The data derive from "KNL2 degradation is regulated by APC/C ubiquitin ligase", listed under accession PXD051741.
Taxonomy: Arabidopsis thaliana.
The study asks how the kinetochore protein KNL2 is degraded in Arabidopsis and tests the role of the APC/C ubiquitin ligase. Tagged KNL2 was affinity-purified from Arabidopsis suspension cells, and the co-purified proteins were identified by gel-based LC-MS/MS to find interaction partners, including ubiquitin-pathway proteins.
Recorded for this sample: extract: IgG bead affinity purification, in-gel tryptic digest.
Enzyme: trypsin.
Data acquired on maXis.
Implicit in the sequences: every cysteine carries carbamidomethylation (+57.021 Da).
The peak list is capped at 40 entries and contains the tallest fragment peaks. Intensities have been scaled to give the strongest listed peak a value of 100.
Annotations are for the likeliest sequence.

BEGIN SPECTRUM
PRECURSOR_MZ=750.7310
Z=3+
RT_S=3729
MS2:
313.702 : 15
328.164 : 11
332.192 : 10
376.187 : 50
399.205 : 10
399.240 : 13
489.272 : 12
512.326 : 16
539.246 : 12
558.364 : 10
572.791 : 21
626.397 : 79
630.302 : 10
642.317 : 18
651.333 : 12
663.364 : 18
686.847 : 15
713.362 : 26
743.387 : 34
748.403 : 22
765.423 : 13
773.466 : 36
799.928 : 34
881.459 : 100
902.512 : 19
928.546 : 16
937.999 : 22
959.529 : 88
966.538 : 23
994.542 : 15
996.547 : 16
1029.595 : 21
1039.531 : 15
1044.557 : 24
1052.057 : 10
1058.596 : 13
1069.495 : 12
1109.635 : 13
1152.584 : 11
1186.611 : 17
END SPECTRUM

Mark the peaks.
y9++ 572.79 | y10++ 630.30 | y11++ 686.85 | y12++ 743.39 | y13++ 799.93 | y14++ 881.46 | y15++ 938.00 | y16++ 994.54 | y16+++ 663.36 | y17++ 1052.06 | b3 376.19 | b4 489.27 | b6 765.42

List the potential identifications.
FDLIYLILDKPDEQTDRR 99%